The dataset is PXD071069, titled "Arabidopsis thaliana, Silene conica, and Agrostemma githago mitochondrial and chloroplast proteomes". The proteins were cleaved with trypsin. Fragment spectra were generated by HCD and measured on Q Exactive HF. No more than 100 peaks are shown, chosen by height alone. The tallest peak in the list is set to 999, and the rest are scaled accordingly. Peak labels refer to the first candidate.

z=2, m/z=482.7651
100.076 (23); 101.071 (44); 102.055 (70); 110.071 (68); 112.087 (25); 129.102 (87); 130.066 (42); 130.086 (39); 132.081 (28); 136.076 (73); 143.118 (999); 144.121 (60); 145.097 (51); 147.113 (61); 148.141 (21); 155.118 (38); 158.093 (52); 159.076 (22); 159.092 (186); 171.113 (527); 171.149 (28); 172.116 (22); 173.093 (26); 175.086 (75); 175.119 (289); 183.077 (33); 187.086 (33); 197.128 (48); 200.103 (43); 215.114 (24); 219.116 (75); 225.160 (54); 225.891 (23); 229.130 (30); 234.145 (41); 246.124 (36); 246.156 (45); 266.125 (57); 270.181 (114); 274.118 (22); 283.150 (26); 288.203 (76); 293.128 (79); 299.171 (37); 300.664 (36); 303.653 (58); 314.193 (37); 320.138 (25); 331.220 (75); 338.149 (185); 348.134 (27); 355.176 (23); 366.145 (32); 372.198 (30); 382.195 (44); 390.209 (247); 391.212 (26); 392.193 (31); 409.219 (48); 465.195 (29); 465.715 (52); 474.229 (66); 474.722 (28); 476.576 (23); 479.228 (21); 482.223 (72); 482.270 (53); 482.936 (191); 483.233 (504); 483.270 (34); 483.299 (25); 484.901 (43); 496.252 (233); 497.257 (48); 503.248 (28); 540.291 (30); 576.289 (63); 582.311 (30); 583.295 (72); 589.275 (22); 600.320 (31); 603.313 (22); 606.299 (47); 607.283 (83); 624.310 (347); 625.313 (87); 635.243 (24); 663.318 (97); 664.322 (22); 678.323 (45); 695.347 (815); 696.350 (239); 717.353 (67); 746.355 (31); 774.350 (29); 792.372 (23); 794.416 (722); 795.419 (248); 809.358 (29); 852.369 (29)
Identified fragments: a2 = 143.118, y6 = 695.347, y7 = 794.416, b2 = 171.113, y5 = 624.310, y1 = 175.119, y7 isotope = 795.419, y6 isotope = 696.350, y4 = 496.252, b3 = 270.181, y5 isotope = 625.313, y5-NH3 = 607.283, Imm-Y = 136.076, a2 isotope = 144.121, y5-H2O²⁺ = 303.653, y1-NH3 = 158.093, y4 isotope = 497.257, y3 = 409.219, y5-H2O = 606.299, y2 = 246.156, y6-NH3 = 678.323, Imm-Q = 101.071, int AQ = 200.103, int VAQ = 299.171, y3-NH3 = 392.193, y2-NH3 = 229.130, y3-H2O = 391.212, Imm-R-NH3 = 112.087, b2 isotope = 172.116, y4-NH3 = 479.228
Peptide: AVVAQSYAR
Match confidence: 99%
Mods: none; Mass error: +1.9 ppm; Intensity explained: 58%; Backbone bonds with an ion: 7 of 8; Observed mass: 963.516 Da; Order taken from the database: A1-V2